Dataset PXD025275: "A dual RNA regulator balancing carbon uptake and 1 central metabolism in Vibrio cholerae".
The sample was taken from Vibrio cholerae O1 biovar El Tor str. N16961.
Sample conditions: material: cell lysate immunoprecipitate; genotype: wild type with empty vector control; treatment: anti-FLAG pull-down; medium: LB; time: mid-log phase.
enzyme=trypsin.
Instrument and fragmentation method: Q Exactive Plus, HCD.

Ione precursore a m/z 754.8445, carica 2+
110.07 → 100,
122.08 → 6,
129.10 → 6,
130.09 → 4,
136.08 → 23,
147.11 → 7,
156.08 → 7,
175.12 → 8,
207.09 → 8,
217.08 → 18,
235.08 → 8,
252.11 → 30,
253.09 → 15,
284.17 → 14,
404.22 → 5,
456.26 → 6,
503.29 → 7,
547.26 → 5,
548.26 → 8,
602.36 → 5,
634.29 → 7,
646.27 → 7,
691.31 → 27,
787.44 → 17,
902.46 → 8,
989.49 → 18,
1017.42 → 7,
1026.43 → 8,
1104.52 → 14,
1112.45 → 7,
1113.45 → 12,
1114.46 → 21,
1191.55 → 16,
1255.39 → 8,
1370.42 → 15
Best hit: TDTSDSDGQVVQTR
How sure: very strong
Elemental formula: C58H97N19O28
Theoretical neutral mass: 1507.6750 Da
Precursor mass error: -0.4 ppm
Share of listed intensity explained: 24%
Bond coverage: 10 of 13
Protein match: tRNA pseudouridine synthase B (truB, Q9KU78)
Species: Vibrio cholerae
Precursor neutral mass: 1507.674 Da
Ion assignments:
175.12 y1
217.08 b2
404.22 y3
503.29 y4
602.36 y5
787.44 y7
902.46 y8
989.49 y9
1104.52 y10
1191.55 y11